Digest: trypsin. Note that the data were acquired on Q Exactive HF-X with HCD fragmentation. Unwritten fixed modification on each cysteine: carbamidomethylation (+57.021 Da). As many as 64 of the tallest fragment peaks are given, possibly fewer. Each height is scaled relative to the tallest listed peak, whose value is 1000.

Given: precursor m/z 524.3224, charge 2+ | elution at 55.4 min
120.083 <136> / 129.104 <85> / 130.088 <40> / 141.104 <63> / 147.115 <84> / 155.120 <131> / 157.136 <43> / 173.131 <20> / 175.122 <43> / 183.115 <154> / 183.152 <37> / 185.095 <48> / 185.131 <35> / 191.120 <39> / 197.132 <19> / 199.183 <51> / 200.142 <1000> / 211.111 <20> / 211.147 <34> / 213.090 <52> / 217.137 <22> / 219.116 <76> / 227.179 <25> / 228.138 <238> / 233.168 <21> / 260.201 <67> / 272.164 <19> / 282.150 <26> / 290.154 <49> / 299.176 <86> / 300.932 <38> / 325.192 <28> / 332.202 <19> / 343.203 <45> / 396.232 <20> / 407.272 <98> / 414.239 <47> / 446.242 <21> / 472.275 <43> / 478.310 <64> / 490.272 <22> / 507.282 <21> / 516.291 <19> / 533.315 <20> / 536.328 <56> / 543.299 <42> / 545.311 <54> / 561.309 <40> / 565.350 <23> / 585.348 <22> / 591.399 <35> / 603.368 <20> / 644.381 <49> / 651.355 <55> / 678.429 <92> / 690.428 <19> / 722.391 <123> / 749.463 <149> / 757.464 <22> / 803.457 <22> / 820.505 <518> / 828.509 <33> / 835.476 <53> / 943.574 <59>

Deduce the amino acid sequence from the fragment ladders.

In neutral form, the 2+ precursor at m/z 524.3224 has a mass of 1046.630 Da.

y ions: C-terminus first, starting mass water plus a proton (19.018):
y1 147.115: +128.097 = K
y2 260.201: +113.086 = L/I
y3 407.272: +147.071 = F
y4 478.310: +71.038 = A
y5 591.399: +113.089 = L/I
y6 678.429: +87.030 = S
y7 749.463: +71.034 = A
y8 820.505: +71.042 = A
Whole peptide (MH+) minus the last y ion: 227.13 = a gap that fits A + R, or L/I + N, or Q + V (order open)

For the b series, read from the N-terminus and start from a proton (1.007):
b2 228.138: +227.131 = a gap that fits A + R, or L/I + N, or Q + V (order open)
b3 299.176: +71.038 = A

Putting the steps together: [227.131 Da]AASLAFLK. This is not a full sequence. Each L may be isoleucine.

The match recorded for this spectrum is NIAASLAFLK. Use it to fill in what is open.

- NI: calculated 227.127, observed 227.131
The whole peptide comes to 1046.612 Da, against 1046.630 measured.

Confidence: 0.99
Marked peaks:
120.083: immonium F
129.104: y1-H2O
130.088: y1-NH3
147.115: y1
157.136: internal-IA-CO
185.131: internal-IA
191.120: internal-AF-CO
200.142: a2
211.111: b2-NH3
219.116: internal-AF
228.138: b2
260.201: y2
272.164: internal-ASL
282.150: b3-NH3
299.176: b3
332.202: internal-LAF
343.203: internal-IAAS
407.272: y3
478.310: y4
591.399: y5
678.429: y6
749.463: y7
820.505: y8